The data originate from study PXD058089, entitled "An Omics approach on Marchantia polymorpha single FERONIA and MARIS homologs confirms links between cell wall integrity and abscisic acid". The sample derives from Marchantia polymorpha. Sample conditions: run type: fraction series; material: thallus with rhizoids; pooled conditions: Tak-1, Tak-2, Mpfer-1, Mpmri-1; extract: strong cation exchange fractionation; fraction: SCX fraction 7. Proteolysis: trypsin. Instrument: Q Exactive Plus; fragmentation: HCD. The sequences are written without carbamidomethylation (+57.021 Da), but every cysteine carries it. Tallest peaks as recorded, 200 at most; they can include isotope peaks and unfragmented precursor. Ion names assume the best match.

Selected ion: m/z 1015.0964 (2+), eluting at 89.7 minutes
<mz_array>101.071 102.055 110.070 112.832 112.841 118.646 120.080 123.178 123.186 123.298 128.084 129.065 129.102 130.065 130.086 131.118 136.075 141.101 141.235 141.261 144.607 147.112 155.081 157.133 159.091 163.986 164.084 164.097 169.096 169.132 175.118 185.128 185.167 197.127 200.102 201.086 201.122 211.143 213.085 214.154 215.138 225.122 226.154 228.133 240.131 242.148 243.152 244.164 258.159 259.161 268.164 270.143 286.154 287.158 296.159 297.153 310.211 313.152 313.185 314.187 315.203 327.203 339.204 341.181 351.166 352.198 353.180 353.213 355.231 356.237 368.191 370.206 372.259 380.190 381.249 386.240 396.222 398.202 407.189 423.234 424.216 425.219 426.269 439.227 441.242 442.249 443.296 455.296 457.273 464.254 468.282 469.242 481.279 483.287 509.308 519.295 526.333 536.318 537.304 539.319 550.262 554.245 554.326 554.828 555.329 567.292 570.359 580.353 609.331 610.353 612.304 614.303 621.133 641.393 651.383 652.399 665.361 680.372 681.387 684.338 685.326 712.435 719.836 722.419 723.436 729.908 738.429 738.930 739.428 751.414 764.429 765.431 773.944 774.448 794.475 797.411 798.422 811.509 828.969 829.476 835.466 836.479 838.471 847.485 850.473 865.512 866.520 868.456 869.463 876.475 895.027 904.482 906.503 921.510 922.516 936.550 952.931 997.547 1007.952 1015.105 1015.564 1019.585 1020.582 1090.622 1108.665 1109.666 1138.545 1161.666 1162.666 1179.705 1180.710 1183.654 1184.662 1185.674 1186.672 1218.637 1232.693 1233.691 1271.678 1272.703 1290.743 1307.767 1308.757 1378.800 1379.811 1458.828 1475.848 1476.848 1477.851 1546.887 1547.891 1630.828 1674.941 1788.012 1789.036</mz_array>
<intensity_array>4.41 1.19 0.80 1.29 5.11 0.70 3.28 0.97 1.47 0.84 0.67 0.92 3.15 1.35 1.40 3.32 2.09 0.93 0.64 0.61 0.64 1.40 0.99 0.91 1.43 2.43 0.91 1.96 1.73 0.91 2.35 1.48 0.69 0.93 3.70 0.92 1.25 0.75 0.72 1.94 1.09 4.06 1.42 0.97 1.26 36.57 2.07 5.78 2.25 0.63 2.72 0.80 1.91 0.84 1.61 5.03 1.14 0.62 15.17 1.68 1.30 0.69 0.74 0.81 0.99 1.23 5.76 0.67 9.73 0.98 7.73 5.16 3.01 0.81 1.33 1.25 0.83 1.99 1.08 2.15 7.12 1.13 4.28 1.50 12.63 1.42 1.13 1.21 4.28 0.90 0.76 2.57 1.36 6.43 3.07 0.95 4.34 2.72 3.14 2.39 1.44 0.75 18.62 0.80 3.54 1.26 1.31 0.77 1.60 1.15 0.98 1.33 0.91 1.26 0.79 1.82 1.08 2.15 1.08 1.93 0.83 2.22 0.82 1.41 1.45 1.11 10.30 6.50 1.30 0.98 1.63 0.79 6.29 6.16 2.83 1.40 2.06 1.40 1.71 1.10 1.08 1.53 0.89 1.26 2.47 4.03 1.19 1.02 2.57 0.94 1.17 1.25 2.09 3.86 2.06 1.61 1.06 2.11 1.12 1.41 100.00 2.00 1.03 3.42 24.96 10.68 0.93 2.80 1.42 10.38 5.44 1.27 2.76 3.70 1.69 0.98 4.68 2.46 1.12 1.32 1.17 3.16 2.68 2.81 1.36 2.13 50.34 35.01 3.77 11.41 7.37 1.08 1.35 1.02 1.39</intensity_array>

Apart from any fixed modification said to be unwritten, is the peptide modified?
No, nothing to report.

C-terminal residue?
Lysine, K.

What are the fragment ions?
- y1, 147.112
- y2, 244.164
- y3, 315.203
- y4, 386.240
- y5, 457.273
- y6, 570.359
- y7, 641.393
- y8, 712.435
- y9, 811.509
- y12, 1108.665
- y13, 1179.705
- y14, 1307.767
- y15, 1378.800
- y16, 1475.848
- y16++, 738.429
- y17, 1546.887
- y17++, 773.944
- y18, 1674.941
- y19, 1788.012
- b2, 242.148
- b3, 355.231
- b4, 483.287
- b5, 554.326
- b6, 651.383
- b7, 722.419
- b8, 850.473
- b9, 921.510
- y1-H2O, 129.102
- y1-NH3, 130.086
- y2-H2O, 226.154
- y9-NH3, 794.475
- y14-NH3, 1290.743
- y15-NH3++, 681.387
- y16-NH3, 1458.828
- y16-NH3++, 729.908
- y18-H2O++, 828.969
- b2-NH3, 225.122
- b5-H2O, 536.318
- b5-NH3, 537.304
- b9-NH3, 904.482
- a2, 214.154
- a4, 455.296
- a5, 526.333
- int AP-CO, 141.101
- int AI-CO, 157.133
- int AP, 169.096
- int AI, 185.128
- int QA, 200.102
- int SL, 201.122
- int APA, 240.131
- int QAP, 297.153
- int LQA, 313.185
- int AAIA, 327.203
- int QAPA, 368.191
- int QLQ, 370.206
- int QLQA, 441.242
- int PSLVA, 468.282
- int PSLVAA, 539.319
- imm(Q), 101.071
- b2 isotope, 243.152
- int LQA isotope, 314.187
- b3 isotope, 356.237
- int QLQA isotope, 442.249
- b5 isotope, 555.329
- y16++ isotope, 738.930
- y16++ 2nd isotope, 739.428
- y17++ isotope, 774.448
- y18-H2O++ isotope, 829.476
- b9 isotope, 922.516
- y12 isotope, 1109.666
- y13 isotope, 1180.710
- y15 isotope, 1379.811
- y16 isotope, 1476.848
- y16 2nd isotope, 1477.851
- y17 isotope, 1547.891

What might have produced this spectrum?
IQLQAPAQAPSLVAAIAAAPK [high, 99%]